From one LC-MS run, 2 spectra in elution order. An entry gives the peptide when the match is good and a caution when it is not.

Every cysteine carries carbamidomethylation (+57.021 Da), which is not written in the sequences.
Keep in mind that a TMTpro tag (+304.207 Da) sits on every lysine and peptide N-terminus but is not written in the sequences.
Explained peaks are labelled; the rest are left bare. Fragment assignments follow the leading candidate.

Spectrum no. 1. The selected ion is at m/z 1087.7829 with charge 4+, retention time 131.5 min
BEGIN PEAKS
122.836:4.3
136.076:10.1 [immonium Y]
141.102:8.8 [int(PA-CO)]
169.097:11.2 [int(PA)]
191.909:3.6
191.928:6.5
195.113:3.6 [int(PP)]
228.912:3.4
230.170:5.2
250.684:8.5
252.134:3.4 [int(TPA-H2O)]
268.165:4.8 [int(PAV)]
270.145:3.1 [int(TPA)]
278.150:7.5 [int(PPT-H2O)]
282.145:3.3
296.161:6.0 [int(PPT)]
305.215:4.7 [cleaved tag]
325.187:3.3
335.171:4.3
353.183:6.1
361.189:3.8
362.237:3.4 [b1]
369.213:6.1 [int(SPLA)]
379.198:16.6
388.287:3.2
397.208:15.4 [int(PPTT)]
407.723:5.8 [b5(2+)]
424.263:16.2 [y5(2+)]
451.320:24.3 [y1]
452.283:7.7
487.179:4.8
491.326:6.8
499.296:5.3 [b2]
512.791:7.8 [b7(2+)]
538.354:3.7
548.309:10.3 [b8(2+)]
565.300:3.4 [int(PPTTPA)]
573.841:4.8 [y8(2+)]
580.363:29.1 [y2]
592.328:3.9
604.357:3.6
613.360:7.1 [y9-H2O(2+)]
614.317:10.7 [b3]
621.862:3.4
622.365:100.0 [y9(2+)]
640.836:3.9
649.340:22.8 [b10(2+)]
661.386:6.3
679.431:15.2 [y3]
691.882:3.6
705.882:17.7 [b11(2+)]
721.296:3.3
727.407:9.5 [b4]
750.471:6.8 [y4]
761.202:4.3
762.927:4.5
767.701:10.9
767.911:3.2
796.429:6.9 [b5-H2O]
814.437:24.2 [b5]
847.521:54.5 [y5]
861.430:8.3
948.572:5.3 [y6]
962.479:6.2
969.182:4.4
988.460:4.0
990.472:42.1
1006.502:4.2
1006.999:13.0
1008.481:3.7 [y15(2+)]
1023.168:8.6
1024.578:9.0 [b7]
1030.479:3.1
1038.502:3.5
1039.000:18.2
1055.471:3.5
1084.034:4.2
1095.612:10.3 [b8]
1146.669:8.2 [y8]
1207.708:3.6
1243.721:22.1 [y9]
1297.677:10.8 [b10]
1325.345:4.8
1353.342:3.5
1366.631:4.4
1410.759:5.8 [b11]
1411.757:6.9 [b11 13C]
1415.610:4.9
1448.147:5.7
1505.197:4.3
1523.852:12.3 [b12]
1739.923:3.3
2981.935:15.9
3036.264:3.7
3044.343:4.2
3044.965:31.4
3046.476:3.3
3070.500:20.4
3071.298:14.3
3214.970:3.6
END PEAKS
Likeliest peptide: GHDLSPLASDILTNTSGSM[Oxidation]DEGDDY[Phospho]LPPTTPAVEK
Match confidence: 0.25
Other possibilities: GHDLSPLASDILTNTS[Phospho]GSM[Oxidation]DEGDDYLPPTTPAVEK - 0.25; GHDLSPLASDILTNTSGS[Phospho]M[Oxidation]DEGDDYLPPTTPAVEK - 0.25; GHDLSPLASDILTNT[Phospho]SGSM[Oxidation]DEGDDYLPPTTPAVEK - 0.10
Positional isomers that this scan does not fully resolve.

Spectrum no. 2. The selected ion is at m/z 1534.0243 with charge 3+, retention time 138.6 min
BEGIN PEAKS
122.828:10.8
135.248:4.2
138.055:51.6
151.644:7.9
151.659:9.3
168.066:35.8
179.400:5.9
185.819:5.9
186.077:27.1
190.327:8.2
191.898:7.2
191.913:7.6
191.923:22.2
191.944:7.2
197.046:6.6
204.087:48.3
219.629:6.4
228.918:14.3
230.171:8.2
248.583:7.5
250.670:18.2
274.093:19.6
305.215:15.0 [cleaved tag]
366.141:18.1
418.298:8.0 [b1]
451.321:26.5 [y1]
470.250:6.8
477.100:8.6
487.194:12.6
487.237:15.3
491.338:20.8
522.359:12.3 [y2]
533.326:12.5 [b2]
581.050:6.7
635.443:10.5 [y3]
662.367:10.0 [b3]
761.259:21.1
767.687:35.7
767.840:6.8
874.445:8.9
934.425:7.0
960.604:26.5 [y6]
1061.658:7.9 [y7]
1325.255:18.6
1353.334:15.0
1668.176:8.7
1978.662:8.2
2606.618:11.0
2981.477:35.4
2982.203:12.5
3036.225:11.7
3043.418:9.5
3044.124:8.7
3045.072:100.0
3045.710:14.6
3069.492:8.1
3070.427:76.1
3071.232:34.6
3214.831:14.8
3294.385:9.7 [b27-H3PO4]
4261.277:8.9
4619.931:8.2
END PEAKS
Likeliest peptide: IDEPNT[Phospho]PYHNMIGDDEDAYSDSEGNEVM[Oxidation]TPDILAK
Match confidence: 0.40
Other possibilities: IDEPNT[Phospho]PYHNM[Oxidation]IGDDEDAYSDSEGNEVMTPDILAK - 0.30; IDEPNTPY[Phospho]HNM[Oxidation]IGDDEDAYSDSEGNEVMTPDILAK - 0.10
Positional isomers that this scan does not fully resolve.

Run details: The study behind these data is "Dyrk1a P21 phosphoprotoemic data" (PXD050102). Biological source: Mus musculus. The study characterises knock-in mice carrying a human autism-linked Dyrk1a frameshift mutation (I48K) and tests whether early chronic lithium treatment rescues their phenotypes. Whole-brain phospho-proteomes were compared between wild-type and mutant mice, vehicle- or lithium-treated, at postnatal day 21. Only two fraction runs are deposited, so each run likely holds several conditions. The sample: material: whole brain; time: postnatal day 21; extract: phosphopeptide immunoaffinity enrichment. Protease for the digest: trypsin. Data were collected with HCD fragmentation on Orbitrap Fusion.